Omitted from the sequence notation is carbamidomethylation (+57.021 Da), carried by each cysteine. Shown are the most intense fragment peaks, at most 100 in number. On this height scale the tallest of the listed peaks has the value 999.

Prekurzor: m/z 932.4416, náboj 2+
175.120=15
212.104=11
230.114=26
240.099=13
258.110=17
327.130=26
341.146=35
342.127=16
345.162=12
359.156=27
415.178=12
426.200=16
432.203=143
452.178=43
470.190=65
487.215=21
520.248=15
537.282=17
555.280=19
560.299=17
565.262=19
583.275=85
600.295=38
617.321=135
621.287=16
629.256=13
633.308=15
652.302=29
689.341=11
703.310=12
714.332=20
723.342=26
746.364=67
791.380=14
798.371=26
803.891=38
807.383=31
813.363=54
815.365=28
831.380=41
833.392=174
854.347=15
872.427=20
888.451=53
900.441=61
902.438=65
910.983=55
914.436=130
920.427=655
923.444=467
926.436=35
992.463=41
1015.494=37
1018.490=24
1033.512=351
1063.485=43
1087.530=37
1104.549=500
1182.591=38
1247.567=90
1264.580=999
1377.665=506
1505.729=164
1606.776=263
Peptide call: QETQLCAISSEGKPCR 99%
Calculated mass: 1862.8615 Da
Precursor error: +3.8 ppm
Explained intensity: 84%
Backbone bonds with an ion: 13 of 15
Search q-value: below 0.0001
Measured neutral mass: 1862.869 Da
Residues whose order the peaks leave open: Q1-E2, P14-C15
Assignments: 175.120: y1, 432.203: y3, 560.299: y4, 617.321: y5, 746.364: y6, 833.392: y7, 920.427: y8, 1033.512: y9, 1104.549: y10, 1264.580: y11, 1377.665: y12, 689.341: y12++, 1505.729: y13, 1606.776: y14, 803.891: y14++, 258.110: b2, 359.156: b3, 487.215: b4, 600.295: b5, 1247.567: b11, 415.178: y3-NH3, 1015.494: y9-H2O, 1087.530: y10-NH3, 240.099: b2-H2O, 341.146: b3-H2O, 342.127: b3-NH3, 470.190: b4-NH3, 583.275: b5-NH3, 813.363: b7-H2O, 926.436: b8-H2O, 230.114: a2, 923.444: p-H2O++, 345.162: LCA internal

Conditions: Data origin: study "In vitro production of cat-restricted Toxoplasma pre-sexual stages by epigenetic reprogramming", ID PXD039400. Species in the dataset: Homo sapiens and Toxoplasma gondii RH. Conditions of this sample: strain: RH AP2XII-1 mAID / AP2XI-2 mAID; material: infected human foreskin fibroblast cells; genotype: AP2XII-1 and AP2XI-2 conditional double knockdown (auxin-inducible degron); treatment: indole-3-acetic acid (AP2 depletion); time: 48 h; medium: DMEM with 10% fetal bovine serum. Digestion: trypsin. Which instrument? Q Exactive HF.